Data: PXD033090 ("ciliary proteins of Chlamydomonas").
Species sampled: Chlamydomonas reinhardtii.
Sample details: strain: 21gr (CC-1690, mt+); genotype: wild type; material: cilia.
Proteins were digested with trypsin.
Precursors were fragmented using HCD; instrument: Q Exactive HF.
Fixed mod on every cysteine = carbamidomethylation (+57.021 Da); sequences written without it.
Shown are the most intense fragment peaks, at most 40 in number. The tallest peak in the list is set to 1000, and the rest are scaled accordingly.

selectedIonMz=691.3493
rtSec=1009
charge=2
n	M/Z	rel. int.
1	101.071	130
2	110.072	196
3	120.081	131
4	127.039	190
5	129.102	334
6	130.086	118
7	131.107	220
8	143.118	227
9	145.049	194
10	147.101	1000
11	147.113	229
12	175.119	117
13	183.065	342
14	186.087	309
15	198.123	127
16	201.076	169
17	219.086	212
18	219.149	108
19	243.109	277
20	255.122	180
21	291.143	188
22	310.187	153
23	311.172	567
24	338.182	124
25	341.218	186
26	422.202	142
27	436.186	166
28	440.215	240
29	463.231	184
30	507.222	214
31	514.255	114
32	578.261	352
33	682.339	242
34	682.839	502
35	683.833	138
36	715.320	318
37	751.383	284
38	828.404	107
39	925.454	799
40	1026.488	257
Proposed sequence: QGGITPLHAACEK, 0.99
Calculated monoisotopic mass: 1380.6820 Da
Protein match: Uncharacterized protein (CHLRE_11g482001v5, A0A2K3D8S7)
Protein positions: 810-822
Observed mass: 1380.684 Da
Order taken from the database: Q1-G2, I4-T5, C11-E12
Matched peaks: 101.07 is a1, 110.07 is imm(H), 129.10 is y1-H2O, 130.09 is y1-NH3, 147.11 is y1, 186.09 is b2, 243.11 is b3, 338.18 is b4-H2O, 436.19 is y3, 440.22 is b5-NH3, 463.23 is y8^2+, 507.22 is y4, 578.26 is y5, 682.34 is p-H2O^2+, 682.84 is p-NH3^2+, 715.32 is y6, 828.40 is y7, 925.45 is y8